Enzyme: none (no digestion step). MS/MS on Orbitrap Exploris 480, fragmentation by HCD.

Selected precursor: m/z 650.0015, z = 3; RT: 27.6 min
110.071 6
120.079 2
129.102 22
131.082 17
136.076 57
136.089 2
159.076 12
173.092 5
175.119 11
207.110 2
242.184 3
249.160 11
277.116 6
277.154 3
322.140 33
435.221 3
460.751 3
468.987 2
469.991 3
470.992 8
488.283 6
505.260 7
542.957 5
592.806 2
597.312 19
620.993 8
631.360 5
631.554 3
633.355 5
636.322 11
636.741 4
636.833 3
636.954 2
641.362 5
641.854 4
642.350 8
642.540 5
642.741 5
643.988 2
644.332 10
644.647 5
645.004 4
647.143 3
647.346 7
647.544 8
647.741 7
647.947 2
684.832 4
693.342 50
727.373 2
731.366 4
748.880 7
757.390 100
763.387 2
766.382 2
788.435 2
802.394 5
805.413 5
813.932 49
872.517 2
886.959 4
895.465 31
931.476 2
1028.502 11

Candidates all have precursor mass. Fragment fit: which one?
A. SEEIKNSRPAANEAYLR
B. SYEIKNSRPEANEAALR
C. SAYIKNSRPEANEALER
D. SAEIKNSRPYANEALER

SAYIKNSRPEANEALER, choice C. Matched ions (b and y): 1 for A, 1 for B, 15 for C and 7 for D.

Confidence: 0.99
Annotation: 131.082 a2; 136.076 immonium Y; 159.076 b2; 175.119 y1; 249.160 int. YI-CO; 277.154 int. YI; 322.140 b3; 435.221 b4; 460.751 b8^2; 488.283 y4; 542.957 y14^3; 592.806 y10^2; 597.312 y15^3; 620.993 y16^3; 636.322 y11^2; 644.332 precursor-NH3^3; 684.832 y12-NH3^2; 693.342 y12^2; 731.366 y6; 748.880 y13-NH3^2; 757.390 y13^2; 766.382 b14^2; 805.413 y14-NH3^2; 813.932 y14^2; 886.959 y15-NH3^2; 895.465 y15^2; 1028.502 y9